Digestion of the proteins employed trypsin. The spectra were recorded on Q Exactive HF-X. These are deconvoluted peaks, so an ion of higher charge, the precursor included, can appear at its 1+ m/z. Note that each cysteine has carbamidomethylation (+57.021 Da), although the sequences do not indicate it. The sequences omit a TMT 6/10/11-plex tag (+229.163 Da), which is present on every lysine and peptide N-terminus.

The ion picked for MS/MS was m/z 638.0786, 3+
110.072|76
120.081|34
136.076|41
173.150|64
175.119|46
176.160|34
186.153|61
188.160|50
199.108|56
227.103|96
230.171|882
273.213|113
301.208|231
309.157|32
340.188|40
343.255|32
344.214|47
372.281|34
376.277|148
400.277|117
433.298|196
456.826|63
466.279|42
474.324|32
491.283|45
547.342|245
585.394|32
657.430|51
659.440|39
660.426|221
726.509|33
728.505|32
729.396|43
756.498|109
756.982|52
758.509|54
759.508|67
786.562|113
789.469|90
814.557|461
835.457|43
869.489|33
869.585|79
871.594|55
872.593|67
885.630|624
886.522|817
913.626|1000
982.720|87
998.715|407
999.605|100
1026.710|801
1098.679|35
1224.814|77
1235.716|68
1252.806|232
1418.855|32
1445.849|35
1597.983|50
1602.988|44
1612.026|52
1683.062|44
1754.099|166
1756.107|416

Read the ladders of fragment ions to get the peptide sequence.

The precursor is at m/z 638.0786, its charge is 3+, and its neutral mass is 1911.214 Da.

The y-ion series, read from the C-terminus, with a start of 19.018 (water plus a proton):
y1 376.277: +357.259 = K(+229.16)
y2 433.298: +57.021 = G
y3 547.342: +114.044 = N
y4 660.426: +113.084 = L/I
y5 789.469: +129.043 = E
y6 886.522: +97.053 = P
y7 999.605: +113.083 = L/I
y8 1098.679: +99.074 = V
y? 1612.026: +513.347 = possibly K(+229.16) + R (order not shown)
Step from the final y ion to the whole peptide (MH+): 300.20 = A with the terminal +229.16

Take a proton (1.007) as the start and read the b series from the N-terminus:
b1 301.208: +300.201 = A with the terminal +229.16
b2 400.277: +99.069 = V
b4 814.557: +414.280 = possibly G + K(+229.16) (order not shown)
b5 913.626: +99.069 = V
b6 1026.710: +113.084 = L/I
b8 1252.806: +226.096 = possibly E + P (order not shown)

That gives AV{414.280}VLPELNGK; these steps do not settle the rest. Read L as L or I.

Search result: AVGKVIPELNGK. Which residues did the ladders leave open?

- GK(tmt): calculated 414.279, observed 414.280
Total: 1911.213 Da calculated, 1911.214 Da from the precursor.

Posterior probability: 0.99
Fragment ions: internal-PE-CO = 199.108; internal-PE = 227.103; tag ion = 230.171; a1+ = 273.213; b1+ = 301.208; internal-IPE = 340.188; a2+ = 372.281; y1+ = 376.277; b2+ = 400.277; y2+ = 433.298; y3+ = 547.342; y4+ = 660.426; y10++ = 756.982; a4+ = 786.562; y5+ = 789.469; b4+ = 814.557; y6-NH3+ = 869.489; a5+ = 885.630; y6+ = 886.522; b5+ = 913.626; a6+ = 998.715; y7+ = 999.605; b6+ = 1026.710; y8+ = 1098.679; a8+ = 1224.814; b8+ = 1252.806; y11+ = 1612.026